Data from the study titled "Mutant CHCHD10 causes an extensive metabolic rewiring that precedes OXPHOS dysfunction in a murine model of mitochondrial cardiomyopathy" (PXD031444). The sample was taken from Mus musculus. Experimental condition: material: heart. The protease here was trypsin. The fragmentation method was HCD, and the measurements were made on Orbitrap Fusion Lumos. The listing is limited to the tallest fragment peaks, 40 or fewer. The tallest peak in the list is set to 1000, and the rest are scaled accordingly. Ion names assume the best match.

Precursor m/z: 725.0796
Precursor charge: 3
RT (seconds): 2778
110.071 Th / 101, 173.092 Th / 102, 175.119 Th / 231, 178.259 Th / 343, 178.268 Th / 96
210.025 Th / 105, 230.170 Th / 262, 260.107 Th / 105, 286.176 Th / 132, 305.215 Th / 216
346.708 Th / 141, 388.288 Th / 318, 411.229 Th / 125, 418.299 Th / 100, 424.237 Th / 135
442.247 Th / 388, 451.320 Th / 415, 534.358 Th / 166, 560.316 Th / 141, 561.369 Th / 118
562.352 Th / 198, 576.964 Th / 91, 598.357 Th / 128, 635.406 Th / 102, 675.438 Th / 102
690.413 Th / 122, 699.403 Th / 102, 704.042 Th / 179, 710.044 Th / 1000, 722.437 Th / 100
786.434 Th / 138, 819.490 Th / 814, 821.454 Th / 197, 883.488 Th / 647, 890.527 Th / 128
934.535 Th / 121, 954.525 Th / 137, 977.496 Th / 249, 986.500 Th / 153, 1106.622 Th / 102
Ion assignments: 260.107 = b2; 286.176 = internal ITA; 305.215 = tag ion; 346.708 = b3++; 411.229 = b4++; 442.247 = y5++; 451.320 = y1; 534.358 = y2-CH4SO; 598.357 = y2; 635.406 = y3-CH4SO; 675.438 = internal K[TMTpro]EI; 690.413 = internal QK[TMTpro]E; 699.403 = y3; 722.437 = y4-CH4SO; 786.434 = y4; 819.490 = y5-CH4SO; 821.454 = b4; 883.488 = y5; 890.527 = y6-CH4SO; 934.535 = b5; 954.525 = y6; 1106.622 = b7
Possible peptides: {"MQK[TMTpro]EITALAPSTM[Oxidation]K[TMTpro]": 0.99}
Mods: a TMTpro tag on K3, oxidation on M13 and a TMTpro tag on K14
Chemical formula: C82[13C]14H167N19[15N]4O28S2
Share of listed intensity explained: 54%
Bonds covered: 11 of 13